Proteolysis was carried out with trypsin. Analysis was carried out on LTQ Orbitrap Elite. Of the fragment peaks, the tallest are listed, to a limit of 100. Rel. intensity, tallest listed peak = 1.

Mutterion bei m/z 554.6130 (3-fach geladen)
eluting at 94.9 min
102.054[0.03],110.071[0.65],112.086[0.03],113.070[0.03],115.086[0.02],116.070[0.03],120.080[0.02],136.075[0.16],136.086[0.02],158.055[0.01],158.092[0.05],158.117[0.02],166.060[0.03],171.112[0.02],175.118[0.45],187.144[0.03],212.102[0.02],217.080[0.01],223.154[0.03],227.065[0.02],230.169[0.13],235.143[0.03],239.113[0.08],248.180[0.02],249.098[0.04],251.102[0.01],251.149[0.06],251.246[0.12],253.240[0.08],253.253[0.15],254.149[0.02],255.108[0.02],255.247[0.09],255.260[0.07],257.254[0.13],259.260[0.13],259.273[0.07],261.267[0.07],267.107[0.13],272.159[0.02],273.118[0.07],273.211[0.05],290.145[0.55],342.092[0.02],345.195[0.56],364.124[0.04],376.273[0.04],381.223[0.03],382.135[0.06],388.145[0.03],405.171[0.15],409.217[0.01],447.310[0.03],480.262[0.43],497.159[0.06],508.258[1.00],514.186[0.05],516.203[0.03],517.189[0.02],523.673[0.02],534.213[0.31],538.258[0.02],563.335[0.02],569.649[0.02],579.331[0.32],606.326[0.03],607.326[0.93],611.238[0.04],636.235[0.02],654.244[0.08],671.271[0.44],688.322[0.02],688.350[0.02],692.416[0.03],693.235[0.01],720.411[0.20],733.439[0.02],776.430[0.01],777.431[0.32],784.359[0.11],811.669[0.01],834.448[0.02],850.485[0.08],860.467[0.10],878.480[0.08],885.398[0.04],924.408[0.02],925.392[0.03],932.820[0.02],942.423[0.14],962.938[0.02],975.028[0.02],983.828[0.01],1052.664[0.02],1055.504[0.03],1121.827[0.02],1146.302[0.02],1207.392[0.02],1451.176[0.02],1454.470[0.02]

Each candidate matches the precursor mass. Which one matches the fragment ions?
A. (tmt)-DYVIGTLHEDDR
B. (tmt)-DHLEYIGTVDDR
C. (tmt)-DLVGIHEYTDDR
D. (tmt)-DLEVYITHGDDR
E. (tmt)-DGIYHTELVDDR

A
The counts of b and y ions that match are 15 for A, 4 for B, 4 for C, 5 for D and 4 for E.

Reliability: 0.99
Identified fragments:
102.054 imm E
110.071 imm H
112.086 imm R-17
136.075 imm Y
158.092 y1-17
171.112 internal IG
175.118 y1
223.154 internal LH-28
230.169 cleaved tag
239.113 internal HE-28
249.098 internal HE-18
251.149 internal LH
254.149 internal IGT-18
267.107 internal HE
272.159 internal IGT
273.118 y2-17
290.145 y2
345.195 b1
364.124 internal HED-18
382.135 internal HED
388.145 y3-17
405.171 y3
409.217 internal GTLH
480.262 a2
497.159 internal HEDD
508.258 b2
516.203 y4-18
517.189 y4-17
534.213 y4
579.331 a3
607.326 b3
654.244 y5-17
671.271 y5
692.416 a4
720.411 b4
777.431 b5
784.359 y6
850.485 a6
860.467 b6-18
878.480 b6
885.398 y7
924.408 y8-18
925.392 y8-17
942.423 y8
1055.504 y9